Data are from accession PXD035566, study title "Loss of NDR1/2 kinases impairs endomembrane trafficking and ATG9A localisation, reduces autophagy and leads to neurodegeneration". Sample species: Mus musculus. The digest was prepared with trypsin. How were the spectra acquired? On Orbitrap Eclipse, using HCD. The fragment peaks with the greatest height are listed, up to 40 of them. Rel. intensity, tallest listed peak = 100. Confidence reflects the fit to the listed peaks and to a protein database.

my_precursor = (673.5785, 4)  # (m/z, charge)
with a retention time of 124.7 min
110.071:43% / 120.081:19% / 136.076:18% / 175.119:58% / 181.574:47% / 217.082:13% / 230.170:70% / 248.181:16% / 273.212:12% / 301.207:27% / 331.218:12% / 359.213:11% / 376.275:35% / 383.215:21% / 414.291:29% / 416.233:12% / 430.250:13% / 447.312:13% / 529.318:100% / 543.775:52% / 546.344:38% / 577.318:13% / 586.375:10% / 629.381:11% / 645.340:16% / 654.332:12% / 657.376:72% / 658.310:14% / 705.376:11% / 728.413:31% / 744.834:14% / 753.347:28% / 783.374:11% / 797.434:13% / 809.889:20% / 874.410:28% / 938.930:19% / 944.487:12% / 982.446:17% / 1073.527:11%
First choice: [Acetyl]-M[Oxidation]GSELESAM[Oxidation]ETLINVFHAHSGK[TMT6plex] (tentative, 60%)
Observed mass: 2690.285 Da
Fragment ions: 110.071 is imm(H), 120.081 is imm(F), 230.170 is intact tag, 376.275 is y(1), 657.376 is y(4), 728.413 is y(5), 982.446 is b(17)²⁺